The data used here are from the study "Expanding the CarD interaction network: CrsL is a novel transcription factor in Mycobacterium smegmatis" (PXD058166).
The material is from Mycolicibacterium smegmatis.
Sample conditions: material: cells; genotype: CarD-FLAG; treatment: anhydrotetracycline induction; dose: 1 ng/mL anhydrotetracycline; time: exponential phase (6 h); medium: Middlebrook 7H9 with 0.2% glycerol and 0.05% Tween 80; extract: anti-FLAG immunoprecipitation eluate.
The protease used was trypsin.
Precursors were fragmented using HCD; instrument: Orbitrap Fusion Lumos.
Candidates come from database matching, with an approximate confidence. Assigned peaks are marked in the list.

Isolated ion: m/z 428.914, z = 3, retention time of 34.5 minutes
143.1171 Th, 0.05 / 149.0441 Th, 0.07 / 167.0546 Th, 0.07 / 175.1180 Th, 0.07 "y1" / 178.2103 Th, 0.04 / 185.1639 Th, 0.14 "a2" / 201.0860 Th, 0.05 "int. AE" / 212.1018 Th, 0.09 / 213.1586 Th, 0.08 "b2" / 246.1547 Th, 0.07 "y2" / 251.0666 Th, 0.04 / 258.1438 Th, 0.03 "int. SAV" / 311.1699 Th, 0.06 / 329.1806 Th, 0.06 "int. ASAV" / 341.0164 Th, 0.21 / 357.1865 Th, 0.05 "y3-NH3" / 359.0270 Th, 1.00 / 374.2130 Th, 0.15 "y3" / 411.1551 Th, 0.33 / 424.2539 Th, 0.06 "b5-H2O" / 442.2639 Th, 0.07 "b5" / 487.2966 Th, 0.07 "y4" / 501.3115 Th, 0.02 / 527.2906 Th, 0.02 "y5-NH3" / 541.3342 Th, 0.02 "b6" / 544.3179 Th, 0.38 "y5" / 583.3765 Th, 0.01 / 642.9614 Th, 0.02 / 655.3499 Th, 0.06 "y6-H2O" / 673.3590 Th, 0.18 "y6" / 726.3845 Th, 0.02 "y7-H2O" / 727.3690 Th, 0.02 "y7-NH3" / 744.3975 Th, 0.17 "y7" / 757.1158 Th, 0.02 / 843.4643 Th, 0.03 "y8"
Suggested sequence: VIASAVAEGLQAR
Match probability: 99%
Elemental formula: C55H97N17O18
Monoisotopic mass: 1283.7197 Da
Bond coverage: 9 of 12
Source protein: Small ribosomal subunit protein uS2 (rpsB, A0QVB8)
Organism: Mycolicibacterium smegmatis
Observed mass: 1283.720 Da
Stretches of unproven order: V1-I2, A3-A5